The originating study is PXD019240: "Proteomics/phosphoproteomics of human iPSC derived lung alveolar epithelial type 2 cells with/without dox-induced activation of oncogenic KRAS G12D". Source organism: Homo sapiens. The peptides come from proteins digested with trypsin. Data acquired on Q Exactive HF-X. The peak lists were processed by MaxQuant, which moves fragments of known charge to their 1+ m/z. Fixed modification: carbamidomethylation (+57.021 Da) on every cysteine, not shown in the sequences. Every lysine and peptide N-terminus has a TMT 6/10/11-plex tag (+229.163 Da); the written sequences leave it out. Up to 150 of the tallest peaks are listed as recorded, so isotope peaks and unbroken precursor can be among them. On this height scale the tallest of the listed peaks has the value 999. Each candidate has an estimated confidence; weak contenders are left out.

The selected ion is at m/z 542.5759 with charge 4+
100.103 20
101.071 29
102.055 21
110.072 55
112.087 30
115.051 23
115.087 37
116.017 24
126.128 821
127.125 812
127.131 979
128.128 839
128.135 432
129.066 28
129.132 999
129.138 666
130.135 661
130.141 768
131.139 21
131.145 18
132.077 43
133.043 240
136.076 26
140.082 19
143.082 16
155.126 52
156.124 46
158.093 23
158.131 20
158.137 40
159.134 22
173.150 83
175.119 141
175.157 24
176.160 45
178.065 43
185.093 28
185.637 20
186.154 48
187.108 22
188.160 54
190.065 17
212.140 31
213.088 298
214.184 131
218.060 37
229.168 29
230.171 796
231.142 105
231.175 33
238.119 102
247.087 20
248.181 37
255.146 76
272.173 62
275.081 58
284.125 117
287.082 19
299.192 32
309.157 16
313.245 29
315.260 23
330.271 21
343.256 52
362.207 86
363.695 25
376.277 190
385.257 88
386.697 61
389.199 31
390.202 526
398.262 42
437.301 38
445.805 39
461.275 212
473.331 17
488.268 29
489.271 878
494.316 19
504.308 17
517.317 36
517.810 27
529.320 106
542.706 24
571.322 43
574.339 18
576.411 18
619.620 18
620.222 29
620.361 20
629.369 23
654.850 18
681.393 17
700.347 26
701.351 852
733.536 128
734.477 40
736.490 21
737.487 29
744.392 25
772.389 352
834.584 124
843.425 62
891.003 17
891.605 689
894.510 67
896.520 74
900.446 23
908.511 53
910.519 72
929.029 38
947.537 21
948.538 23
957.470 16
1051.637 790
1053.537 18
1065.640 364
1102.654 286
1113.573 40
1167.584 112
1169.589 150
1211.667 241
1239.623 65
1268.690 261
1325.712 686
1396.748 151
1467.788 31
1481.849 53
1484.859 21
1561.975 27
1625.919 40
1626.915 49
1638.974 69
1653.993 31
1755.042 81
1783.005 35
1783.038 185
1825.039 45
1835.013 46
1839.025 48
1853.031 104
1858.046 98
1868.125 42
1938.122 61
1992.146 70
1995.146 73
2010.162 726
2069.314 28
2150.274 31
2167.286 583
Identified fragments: y1 +R at 175.12; y2 +P at 272.17; y3 +L at 385.26; y5 +GE at 571.32; y7 +HK at 1065.64; y10 +KTD at 1638.97; y12 +AD at 1825.04; b1 +L at 343.26; b3 +AD at 529.32; b5++ +KT at 494.32; b6 +D at 1102.65; b7++ +H at 620.36; b9 +KG at 1653.99; b10 +E at 1783.04; y1-NH3 at 158.09; y2-NH3 at 255.15; a1 at 315.26; a10 at 1755.04; precursor at 2167.29; E immonium at 102.06; H immonium at 110.07; R-NH3 immonium at 112.09; intact tag at 230.17; reporter at 126.13; reporter at 127.13; reporter at 127.13; reporter at 128.13; reporter at 128.14; reporter at 129.13; reporter at 129.14; reporter at 130.14; reporter at 130.14; reporter at 131.14; reporter at 131.15; intact tag 13C at 231.18
Proposed sequence: LADKTDHKGELPR (confidence 90%)
PTMs: only the fixed ones | Theoretical neutral mass: 2166.2729 Da | Precursor mass error: +0.7 ppm | Intensity explained: 47% | Bonds covered: 10 of 12 | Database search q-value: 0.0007 | Species: Homo sapiens | Measured neutral mass: 2166.274 Da | Order not fixed by the main ion series: A2-D3, K4-T5